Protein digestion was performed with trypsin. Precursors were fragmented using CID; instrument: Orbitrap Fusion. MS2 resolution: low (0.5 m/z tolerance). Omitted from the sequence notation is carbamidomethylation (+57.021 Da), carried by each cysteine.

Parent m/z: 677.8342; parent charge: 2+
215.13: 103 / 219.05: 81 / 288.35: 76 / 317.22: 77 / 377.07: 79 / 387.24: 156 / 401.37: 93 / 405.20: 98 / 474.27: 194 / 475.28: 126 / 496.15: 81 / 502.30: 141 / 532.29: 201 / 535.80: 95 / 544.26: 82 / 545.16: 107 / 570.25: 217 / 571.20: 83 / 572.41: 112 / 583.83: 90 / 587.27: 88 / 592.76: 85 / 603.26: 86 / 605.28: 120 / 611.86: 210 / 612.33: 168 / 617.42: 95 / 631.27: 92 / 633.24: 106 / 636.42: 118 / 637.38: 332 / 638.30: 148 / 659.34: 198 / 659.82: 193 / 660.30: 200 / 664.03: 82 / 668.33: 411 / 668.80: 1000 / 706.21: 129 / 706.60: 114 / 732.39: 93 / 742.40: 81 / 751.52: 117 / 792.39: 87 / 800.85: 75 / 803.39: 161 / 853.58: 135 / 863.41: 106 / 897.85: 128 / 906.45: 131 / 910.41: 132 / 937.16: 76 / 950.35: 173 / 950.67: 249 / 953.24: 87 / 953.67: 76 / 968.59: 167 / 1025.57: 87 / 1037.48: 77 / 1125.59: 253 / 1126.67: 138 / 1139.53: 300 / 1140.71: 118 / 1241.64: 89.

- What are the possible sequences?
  {"IGTDDFTMSVLR": "99%"}

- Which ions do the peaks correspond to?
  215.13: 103 [n/a] / 219.05: 81 [n/a] / 288.35: 76 [y2] / 317.22: 77 [n/a] / 377.07: 79 [n/a] / 387.24: 156 [b4 or y3] / 401.37: 93 [n/a] / 405.20: 98 [n/a] / 474.27: 194 [y4 or a5] / 475.28: 126 [n/a] / 496.15: 81 [n/a] / 502.30: 141 [b5] / 532.29: 201 [n/a] / 535.80: 95 [n/a] / 544.26: 82 [n/a] / 545.16: 107 [n/a] / 570.25: 217 [n/a] / 571.20: 83 [n/a] / 572.41: 112 [n/a] / 583.83: 90 [n/a] / 587.27: 88 [n/a] / 592.76: 85 [n/a] / 603.26: 86 [n/a] / 605.28: 120 [y5] / 611.86: 210 [n/a] / 612.33: 168 [n/a] / 617.42: 95 [n/a] / 631.27: 92 [b6-18] / 633.24: 106 [n/a] / 636.42: 118 [n/a] / 637.38: 332 [n/a] / 638.30: 148 [n/a] / 659.34: 198 [n/a] / 659.82: 193 [n/a] / 660.30: 200 [n/a] / 664.03: 82 [n/a] / 668.33: 411 [n/a] / 668.80: 1000 [parent-18^2] / 706.21: 129 [n/a] / 706.60: 114 [y6] / 732.39: 93 [b7-18] / 742.40: 81 [n/a] / 751.52: 117 [n/a] / 792.39: 87 [n/a] / 800.85: 75 [n/a] / 803.39: 161 [n/a] / 853.58: 135 [y7] / 863.41: 106 [b8-18] / 897.85: 128 [n/a] / 906.45: 131 [n/a] / 910.41: 132 [n/a] / 937.16: 76 [n/a] / 950.35: 173 [n/a] / 950.67: 249 [n/a] / 953.24: 87 [n/a] / 953.67: 76 [n/a] / 968.59: 167 [y8 or b9] / 1025.57: 87 [n/a] / 1037.48: 77 [n/a] / 1125.59: 253 [n/a] / 1126.67: 138 [n/a] / 1139.53: 300 [n/a] / 1140.71: 118 [n/a] / 1241.64: 89 [y11].

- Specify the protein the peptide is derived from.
  Uncharacterized protein (AB1Y20_016351, A0AB34ICG9), residues 311 to 322.

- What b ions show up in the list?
  b5.

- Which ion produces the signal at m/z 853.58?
  The ion y7 gives the peak at m/z 853.58; it corresponds to the last 7 residues (FTMSVLR), charge 1+.

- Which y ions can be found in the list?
  y2, y5, y6, y7 and y11.